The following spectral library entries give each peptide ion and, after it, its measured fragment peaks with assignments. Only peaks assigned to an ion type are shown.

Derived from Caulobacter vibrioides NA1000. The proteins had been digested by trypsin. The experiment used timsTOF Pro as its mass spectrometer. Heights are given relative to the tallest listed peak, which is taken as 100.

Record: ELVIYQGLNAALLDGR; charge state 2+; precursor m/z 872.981
232.144, 9.8 = y2
243.132, 38.7 = b2
324.190, 8.0 = b3-H2O
342.201, 92.9 = b3
347.163, 58.3 = y3
437.281, 11.7 = b4-H2O
455.284, 47.6 = b4
460.249, 47.5 = y4
462.233, 7.9 = internal IYQG
463.250, 4.8 = y9-NH3^2+
556.309, 4.4 = y5-NH3
573.331, 24.4 = y5
590.352, 12.9 = a5
600.336, 17.9 = b5-H2O
618.350, 32.3 = b5
644.370, 44.2 = y6
715.406, 21.9 = y7
746.409, 22.6 = b6
751.920, 11.1 = y14^2+
803.431, 7.8 = b7
829.450, 42.1 = y8
916.515, 9.4 = b8
942.534, 11.7 = y9
999.557, 37.9 = y10
1030.554, 4.3 = b9
1101.584, 5.4 = b10
1110.579, 10.4 = y11-NH3
1127.610, 60.5 = y11
1155.616, 4.4 = b11-NH3
1172.639, 6.1 = b11
1290.681, 87.5 = y12
1403.769, 18.7 = y13
1744.956, 100.0 = prec
Confidence: secure

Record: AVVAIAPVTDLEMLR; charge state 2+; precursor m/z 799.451
270.183, 11.3 = b3
341.218, 94.5 = b4
355.236, 10.7 = internal VAIA
381.249, 12.4 = internal IAPV
383.266, 9.6 = internal VVAI
419.245, 8.2 = y3
426.307, 20.3 = a5
454.303, 26.0 = b5
487.259, 6.6 = internal LEML
525.342, 41.5 = b6
537.294, 9.2 = y9^2+
572.804, 12.1 = y10^2+
661.374, 9.2 = y5
776.391, 7.7 = y6
1073.564, 92.7 = y9
1074.571, 100.0 = y9 isotope
1144.608, 40.5 = y10
Confidence: secure